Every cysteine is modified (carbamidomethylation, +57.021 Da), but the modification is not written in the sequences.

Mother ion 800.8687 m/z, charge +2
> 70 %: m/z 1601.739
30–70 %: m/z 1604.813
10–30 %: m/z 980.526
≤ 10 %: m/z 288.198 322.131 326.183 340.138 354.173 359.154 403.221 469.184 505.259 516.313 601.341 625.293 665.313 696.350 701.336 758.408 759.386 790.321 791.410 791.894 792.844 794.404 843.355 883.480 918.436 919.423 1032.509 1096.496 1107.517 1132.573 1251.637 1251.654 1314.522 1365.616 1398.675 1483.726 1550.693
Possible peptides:
- AMHETLCPGVTDAAK (moderate)
Observed mass: 1599.723 Da
Identified fragments: y(8) (758.408) | y(13) (1398.675) | b(13)-H2O (1365.616) | b(4) (469.184) | b(6)-H2O (665.313) | y(9) (918.436) | b(10) (1096.496) | y(5) (505.259) | b(7) (843.355) | y(11) (1132.573) | b(3)-H2O (322.131)

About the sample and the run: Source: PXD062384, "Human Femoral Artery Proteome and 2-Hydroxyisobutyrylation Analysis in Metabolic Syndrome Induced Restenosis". Organism of origin: Homo sapiens. Proteins were digested with trypsin. Measurements were performed with timsTOF Pro as the instrument. These are deconvoluted peaks, so an ion of higher charge, the precursor included, can appear at its 1+ m/z.